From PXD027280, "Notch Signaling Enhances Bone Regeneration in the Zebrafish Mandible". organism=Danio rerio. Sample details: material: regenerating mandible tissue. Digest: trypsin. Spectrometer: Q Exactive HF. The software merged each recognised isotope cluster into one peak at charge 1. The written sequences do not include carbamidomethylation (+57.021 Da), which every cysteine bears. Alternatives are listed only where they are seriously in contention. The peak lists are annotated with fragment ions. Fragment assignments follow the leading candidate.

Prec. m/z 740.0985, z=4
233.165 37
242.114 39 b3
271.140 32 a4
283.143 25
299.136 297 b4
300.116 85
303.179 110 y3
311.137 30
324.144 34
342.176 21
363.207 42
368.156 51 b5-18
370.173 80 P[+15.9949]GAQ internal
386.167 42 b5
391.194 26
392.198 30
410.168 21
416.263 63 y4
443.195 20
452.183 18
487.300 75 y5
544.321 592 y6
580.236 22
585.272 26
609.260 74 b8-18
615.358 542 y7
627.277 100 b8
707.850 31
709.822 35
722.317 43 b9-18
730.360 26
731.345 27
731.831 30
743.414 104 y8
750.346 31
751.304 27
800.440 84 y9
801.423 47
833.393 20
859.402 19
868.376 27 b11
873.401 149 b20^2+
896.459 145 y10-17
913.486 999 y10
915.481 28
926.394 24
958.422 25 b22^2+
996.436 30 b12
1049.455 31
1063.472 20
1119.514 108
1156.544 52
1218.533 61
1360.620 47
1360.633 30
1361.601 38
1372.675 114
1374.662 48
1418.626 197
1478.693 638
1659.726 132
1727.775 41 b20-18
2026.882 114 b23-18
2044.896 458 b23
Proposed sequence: GPSGSP[+15.9949]GAP[+15.9949]GAQGLQGHAGEP[+15.9949]GEP[+15.9949]GQAGAIGAR - 70%
Neutral mass: 2956.365 Da